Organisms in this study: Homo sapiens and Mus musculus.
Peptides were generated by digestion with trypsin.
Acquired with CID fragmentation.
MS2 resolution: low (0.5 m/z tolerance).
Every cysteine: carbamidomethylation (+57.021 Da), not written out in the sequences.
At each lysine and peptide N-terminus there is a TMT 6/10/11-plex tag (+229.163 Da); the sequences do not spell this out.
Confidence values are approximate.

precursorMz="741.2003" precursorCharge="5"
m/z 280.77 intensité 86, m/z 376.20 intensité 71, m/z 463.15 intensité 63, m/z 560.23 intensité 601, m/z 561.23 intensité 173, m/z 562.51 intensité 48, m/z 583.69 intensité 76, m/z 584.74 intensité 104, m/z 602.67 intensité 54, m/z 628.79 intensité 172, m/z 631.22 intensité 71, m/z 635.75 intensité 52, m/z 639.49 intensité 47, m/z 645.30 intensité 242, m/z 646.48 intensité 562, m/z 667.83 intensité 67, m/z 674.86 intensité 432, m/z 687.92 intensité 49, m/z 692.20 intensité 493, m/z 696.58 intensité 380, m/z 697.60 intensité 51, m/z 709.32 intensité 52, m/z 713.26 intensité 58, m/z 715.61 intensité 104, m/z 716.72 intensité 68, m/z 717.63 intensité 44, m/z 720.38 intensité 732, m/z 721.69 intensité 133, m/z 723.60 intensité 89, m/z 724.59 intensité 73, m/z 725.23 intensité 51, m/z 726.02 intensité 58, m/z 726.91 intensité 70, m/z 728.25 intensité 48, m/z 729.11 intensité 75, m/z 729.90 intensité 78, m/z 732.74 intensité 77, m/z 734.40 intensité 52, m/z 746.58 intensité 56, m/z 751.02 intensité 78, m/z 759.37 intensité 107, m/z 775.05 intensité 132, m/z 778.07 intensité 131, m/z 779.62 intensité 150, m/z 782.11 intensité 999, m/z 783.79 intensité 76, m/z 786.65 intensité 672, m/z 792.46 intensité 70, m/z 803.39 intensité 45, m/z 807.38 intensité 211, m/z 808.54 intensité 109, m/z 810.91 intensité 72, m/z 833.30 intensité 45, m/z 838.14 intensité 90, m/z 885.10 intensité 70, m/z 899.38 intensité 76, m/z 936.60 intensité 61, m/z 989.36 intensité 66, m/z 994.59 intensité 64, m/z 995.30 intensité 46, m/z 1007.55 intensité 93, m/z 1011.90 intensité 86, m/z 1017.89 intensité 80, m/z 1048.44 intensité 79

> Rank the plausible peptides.
VTRPQELDLTTHQGQPITEHAISLSCPSK
Estimated confidence: 99%

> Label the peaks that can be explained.
720.38 = y4; 560.23 = y3; 692.20 = b10++; 807.38 = y5; 561.23 = y3 13C; 808.54 = y5 13C; 715.61 = b17+++; 1007.55 = y7; 838.14 = b20+++; 280.77 = y3++; 376.20 = y1; 885.10 = y14++; 463.15 = y2

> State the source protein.
Ras association (RalGDS/AF-6) and pleckstrin homology domains 1 (Raph1, G5E867, Mus musculus), residues 227 to 255.